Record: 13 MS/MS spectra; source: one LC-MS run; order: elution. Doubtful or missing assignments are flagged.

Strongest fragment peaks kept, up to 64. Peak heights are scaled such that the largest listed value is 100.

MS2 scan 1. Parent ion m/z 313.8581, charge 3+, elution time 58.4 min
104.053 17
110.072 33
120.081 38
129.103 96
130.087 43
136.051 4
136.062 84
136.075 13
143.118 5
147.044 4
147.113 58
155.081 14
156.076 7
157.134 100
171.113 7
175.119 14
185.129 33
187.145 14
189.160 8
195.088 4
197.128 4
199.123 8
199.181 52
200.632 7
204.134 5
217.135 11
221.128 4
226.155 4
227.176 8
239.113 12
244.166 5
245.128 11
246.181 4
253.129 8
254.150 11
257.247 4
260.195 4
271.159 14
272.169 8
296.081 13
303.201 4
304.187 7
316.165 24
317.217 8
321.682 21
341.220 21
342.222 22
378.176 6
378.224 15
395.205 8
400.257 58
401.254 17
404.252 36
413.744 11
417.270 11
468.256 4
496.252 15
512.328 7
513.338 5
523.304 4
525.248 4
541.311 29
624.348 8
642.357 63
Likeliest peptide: LALTHSGLK
Confidence in the match: 0.99
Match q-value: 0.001
Ions assigned: 110.072 [Imm-H], 129.103 [y1-H2O], 130.087 [y1-NH3], 147.113 [y1], 157.134 [a2], 185.129 [b2], 260.195 [y2], 271.159 [y5++], 317.217 [y3], 321.682 [y6++], 378.224 [y7++], 395.205 [int(HSGL)], 404.252 [y4], 413.744 [y8++], 523.304 [y5-H2O], 541.311 [y5], 624.348 [y6-H2O], 642.357 [y6]

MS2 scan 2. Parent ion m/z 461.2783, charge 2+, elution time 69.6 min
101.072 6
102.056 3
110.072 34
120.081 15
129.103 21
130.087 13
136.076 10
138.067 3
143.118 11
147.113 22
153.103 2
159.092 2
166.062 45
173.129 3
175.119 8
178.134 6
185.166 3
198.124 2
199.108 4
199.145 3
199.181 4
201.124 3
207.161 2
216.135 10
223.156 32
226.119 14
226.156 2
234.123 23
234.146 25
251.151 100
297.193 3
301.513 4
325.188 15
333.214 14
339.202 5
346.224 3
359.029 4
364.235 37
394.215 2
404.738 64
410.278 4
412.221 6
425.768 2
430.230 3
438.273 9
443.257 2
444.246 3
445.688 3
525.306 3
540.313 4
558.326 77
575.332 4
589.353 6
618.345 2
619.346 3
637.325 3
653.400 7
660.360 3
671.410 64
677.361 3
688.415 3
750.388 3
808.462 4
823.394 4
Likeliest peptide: IHLPQVSK
Confidence in the match: 0.90
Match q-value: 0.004
Ions assigned: 101.072 [Imm-Q], 110.072 [Imm-H], 129.103 [y1-H2O], 130.087 [y1-NH3], 147.113 [y1], 198.124 [int(PQ-CO)], 216.135 [y2-H2O], 223.156 [a2], 226.119 [int(PQ)], 234.146 [y2], 251.151 [b2], 325.188 [int(PQV)], 333.214 [y3], 339.202 [int(LPQ)], 346.224 [b3-H2O], 364.235 [b3], 404.738 [y7++], 412.221 [int(PQVS)], 438.273 [int(LPQV)], 444.246 [y4-NH3], 540.313 [y5-H2O], 558.326 [y5], 589.353 [b5], 653.400 [y6-H2O], 671.410 [y6], 688.415 [b6], 808.462 [y7]

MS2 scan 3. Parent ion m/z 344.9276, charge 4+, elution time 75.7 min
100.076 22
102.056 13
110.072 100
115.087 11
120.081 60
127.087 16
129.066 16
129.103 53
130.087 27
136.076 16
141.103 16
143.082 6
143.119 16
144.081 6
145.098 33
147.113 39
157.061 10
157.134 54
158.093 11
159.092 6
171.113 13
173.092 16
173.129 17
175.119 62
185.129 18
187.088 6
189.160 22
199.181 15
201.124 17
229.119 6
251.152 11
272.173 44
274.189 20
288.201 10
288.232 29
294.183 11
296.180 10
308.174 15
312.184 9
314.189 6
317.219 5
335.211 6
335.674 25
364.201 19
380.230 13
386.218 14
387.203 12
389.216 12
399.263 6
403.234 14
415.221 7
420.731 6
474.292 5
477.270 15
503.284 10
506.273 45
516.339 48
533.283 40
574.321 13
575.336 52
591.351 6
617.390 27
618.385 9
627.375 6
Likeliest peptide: none found

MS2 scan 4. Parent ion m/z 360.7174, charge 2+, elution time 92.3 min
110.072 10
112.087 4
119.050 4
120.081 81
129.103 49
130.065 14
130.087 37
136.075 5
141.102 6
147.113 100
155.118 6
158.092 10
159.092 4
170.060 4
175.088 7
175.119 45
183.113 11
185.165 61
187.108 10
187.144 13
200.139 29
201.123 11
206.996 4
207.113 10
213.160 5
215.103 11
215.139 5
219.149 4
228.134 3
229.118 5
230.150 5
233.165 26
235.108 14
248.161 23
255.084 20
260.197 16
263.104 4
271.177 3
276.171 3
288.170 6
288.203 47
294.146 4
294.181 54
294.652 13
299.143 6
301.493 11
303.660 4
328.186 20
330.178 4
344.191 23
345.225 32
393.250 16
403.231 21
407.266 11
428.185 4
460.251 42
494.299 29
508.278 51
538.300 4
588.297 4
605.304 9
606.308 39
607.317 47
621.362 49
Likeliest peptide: no reliable match

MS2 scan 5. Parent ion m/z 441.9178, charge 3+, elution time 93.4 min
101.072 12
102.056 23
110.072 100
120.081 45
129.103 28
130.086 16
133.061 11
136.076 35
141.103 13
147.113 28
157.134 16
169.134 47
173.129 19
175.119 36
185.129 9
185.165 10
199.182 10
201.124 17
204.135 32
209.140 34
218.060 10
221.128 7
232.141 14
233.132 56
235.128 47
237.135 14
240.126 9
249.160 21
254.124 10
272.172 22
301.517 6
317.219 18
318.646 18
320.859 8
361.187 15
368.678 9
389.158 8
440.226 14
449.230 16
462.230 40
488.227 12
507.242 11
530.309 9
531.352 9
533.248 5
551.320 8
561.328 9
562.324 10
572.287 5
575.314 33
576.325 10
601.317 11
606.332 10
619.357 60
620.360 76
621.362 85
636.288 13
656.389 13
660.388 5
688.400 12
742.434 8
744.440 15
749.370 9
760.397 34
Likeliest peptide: LSLLHTELQNR
Confidence in the match: 0.40
Ions assigned: 101.072 [Imm-Q], 102.056 [Imm-E], 110.072 [Imm-H], 173.129 [a2], 175.119 [y1], 201.124 [b2], 440.226 [y7-H2O++], 449.230 [y7++], 530.309 [y4], 562.324 [y9++], 575.314 [b10++], 760.397 [y6]

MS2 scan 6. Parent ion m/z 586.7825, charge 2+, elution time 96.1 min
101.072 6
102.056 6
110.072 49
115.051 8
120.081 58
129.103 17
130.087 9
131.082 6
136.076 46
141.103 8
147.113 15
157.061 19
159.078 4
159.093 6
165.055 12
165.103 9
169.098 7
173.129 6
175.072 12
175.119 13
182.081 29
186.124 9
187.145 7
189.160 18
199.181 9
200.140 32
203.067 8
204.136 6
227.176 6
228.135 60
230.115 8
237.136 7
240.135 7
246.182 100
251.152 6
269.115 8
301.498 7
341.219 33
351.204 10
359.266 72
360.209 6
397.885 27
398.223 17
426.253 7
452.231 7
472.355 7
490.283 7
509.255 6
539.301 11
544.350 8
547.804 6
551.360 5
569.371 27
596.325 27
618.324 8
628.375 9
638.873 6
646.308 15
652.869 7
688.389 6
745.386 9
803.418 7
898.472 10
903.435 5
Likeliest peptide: unknown

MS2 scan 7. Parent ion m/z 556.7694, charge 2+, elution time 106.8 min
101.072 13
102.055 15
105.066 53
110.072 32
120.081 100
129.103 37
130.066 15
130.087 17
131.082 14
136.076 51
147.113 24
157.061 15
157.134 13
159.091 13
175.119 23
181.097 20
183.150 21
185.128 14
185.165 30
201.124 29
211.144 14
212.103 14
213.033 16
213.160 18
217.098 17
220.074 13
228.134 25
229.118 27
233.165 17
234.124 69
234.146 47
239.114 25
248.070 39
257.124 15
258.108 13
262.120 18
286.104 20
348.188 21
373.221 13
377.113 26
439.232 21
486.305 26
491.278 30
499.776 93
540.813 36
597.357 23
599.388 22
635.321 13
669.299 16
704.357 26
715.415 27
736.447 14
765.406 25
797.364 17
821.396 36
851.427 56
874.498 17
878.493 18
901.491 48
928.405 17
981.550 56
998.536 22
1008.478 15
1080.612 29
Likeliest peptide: NFFNELSNK
Confidence in the match: 0.55
Ions assigned: 102.055 [Imm-E], 120.081 [Imm-F], 129.103 [y1-H2O], 130.087 [y1-NH3], 147.113 [y1], 234.124 [a2], 262.120 [b2], 348.188 [y3], 704.357 [y6], 851.427 [y7]
Probable co-eluting peptide: SC(cam)EVIVGSTHILTPR (3+, m/z 556.96): 175.119 [y1], 248.070 [b2], 373.221 [y3], 377.113 [b3], 486.305 [y4], 599.388 [y5], 736.447 [y6], 981.550 [y9], 1080.612 [y10]

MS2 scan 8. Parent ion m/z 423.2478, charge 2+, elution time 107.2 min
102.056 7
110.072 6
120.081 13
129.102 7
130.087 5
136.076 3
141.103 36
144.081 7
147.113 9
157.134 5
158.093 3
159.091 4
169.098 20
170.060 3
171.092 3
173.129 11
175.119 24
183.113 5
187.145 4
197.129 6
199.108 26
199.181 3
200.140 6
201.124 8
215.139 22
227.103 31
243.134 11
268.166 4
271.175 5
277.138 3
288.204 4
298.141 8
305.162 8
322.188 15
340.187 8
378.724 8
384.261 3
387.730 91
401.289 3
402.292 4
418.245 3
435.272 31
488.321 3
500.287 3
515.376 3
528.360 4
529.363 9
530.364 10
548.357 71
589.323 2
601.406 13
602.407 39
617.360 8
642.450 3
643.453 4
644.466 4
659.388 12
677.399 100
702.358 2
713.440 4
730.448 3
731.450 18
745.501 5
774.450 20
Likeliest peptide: APELLFR
Confidence in the match: 0.90
Ions assigned: 102.056 [Imm-E], 120.081 [Imm-F], 141.103 [a2], 158.093 [y1-NH3], 169.098 [b2], 175.119 [y1], 199.108 [int(PE-CO)], 215.139 [int(EL-CO)], 227.103 [int(PE)], 243.134 [int(EL)], 298.141 [b3], 305.162 [y2-NH3], 322.188 [y2], 340.187 [int(PEL)], 378.724 [y6-H2O++], 387.730 [y6++], 418.245 [y3-NH3], 435.272 [y3], 548.357 [y4], 659.388 [y5-H2O], 677.399 [y5], 774.450 [y6]

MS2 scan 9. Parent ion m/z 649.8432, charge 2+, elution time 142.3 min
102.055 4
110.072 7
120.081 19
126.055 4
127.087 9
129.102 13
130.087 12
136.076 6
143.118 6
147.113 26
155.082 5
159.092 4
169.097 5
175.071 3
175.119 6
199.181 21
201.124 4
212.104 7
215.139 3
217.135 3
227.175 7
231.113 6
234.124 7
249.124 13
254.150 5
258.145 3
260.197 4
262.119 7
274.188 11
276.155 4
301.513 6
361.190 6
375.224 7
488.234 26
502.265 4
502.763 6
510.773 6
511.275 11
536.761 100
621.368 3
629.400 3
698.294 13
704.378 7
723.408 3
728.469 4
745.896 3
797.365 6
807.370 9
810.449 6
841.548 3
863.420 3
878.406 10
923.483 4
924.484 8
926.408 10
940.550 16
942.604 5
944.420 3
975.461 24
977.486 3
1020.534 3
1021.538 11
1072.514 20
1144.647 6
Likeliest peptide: LIPPAWMDVEK
Confidence in the match: 0.95
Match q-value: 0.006
Ions assigned: 102.055 [Imm-E], 129.102 [y1-H2O], 130.087 [y1-NH3], 147.113 [y1], 159.092 [Imm-W], 169.097 [int(PA)], 199.181 [a2], 227.175 [b2], 258.145 [y2-H2O], 276.155 [y2], 375.224 [y3], 488.234 [y8++], 536.761 [y9++], 698.294 [int(PPAWMD)], 807.370 [y6], 878.406 [y7], 975.461 [y8], 1072.514 [y9]

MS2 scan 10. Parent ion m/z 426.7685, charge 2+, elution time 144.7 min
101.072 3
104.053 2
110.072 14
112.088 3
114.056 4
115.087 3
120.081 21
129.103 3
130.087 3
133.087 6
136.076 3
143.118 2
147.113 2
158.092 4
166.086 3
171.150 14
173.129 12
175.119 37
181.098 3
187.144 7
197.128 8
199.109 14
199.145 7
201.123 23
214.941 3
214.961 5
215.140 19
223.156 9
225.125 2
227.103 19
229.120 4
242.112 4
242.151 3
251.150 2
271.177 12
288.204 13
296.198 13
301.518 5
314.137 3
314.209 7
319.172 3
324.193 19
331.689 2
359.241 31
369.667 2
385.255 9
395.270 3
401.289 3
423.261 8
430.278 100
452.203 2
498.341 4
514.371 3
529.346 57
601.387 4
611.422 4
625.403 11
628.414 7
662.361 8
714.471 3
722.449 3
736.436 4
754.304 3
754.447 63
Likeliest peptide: (pyro)-QLVVAALR
Confidence in the match: 0.95
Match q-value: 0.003
Ions assigned: 101.072 [Imm-Q], 112.088 [Imm-R-NH3], 158.092 [y1-NH3], 171.150 [int(VV-CO)], 175.119 [y1], 197.128 [a2], 199.145 [int(VV)], 225.125 [b2], 242.151 [int(VAA)], 271.177 [y2-NH3], 288.204 [y2], 296.198 [a3], 324.193 [b3], 359.241 [y3], 423.261 [b4], 430.278 [y4], 529.346 [y5], 628.414 [y6]

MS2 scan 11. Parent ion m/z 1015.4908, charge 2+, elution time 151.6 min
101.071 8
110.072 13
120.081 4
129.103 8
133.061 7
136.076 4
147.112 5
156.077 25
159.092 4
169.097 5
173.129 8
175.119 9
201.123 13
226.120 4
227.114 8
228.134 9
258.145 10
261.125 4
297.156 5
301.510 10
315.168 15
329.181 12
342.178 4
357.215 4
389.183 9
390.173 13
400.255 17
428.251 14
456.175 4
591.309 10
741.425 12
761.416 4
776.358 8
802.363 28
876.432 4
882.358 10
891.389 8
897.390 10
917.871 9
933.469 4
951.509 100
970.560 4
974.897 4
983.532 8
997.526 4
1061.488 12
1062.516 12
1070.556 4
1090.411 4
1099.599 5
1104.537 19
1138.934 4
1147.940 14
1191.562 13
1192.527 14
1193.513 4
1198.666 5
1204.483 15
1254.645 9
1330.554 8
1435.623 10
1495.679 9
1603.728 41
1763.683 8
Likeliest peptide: no confident match

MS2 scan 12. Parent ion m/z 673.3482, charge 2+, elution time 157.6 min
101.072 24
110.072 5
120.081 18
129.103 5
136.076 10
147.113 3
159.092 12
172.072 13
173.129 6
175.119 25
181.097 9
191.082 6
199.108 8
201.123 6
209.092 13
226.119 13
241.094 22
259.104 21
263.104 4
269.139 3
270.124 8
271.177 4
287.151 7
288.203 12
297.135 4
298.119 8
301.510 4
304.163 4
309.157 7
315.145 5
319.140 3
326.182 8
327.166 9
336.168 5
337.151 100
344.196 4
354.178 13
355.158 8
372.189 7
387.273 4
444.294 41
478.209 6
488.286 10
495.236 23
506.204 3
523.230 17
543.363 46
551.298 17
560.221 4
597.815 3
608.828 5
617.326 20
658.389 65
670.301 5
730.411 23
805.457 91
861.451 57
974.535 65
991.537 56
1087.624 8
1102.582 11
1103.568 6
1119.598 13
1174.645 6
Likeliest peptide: no reliable match
A peptide near this m/z would explain some peaks: GNSIIMLEALER (2+, m/z 673.36): 172.072 [b2], 175.119 [y1], 259.104 [b3], 304.163 [y2], 372.189 [b4], 488.286 [y4], 617.326 [y5], 730.411 [y6], 861.451 [y7], 974.535 [y8], 1087.624 [y9], 1174.645 [y10]

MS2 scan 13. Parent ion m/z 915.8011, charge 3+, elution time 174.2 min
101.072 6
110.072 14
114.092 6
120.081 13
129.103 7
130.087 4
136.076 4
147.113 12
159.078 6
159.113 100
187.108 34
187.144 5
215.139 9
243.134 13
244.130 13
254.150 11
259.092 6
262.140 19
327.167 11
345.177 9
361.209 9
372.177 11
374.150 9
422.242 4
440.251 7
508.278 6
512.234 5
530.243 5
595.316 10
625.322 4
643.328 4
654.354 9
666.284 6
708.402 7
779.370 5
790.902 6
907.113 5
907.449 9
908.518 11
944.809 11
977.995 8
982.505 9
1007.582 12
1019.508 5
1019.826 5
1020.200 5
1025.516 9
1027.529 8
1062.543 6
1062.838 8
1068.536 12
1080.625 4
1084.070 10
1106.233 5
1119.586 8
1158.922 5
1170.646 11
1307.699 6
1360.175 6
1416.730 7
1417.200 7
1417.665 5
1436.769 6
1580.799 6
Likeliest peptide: no reliable match

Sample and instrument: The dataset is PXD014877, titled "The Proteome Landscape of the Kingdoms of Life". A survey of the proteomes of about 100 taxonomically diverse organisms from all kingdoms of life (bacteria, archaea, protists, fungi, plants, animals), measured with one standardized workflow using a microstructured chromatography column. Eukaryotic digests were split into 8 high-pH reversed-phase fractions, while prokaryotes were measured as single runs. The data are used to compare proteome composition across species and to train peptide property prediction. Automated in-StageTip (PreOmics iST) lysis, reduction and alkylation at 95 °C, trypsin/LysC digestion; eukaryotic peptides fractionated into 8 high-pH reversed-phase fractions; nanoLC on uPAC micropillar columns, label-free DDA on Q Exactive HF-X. Sample details: organism: Gallus gallus; fraction: high-pH fraction 7. The proteins underwent trypsin digestion. Peptides were fragmented with HCD.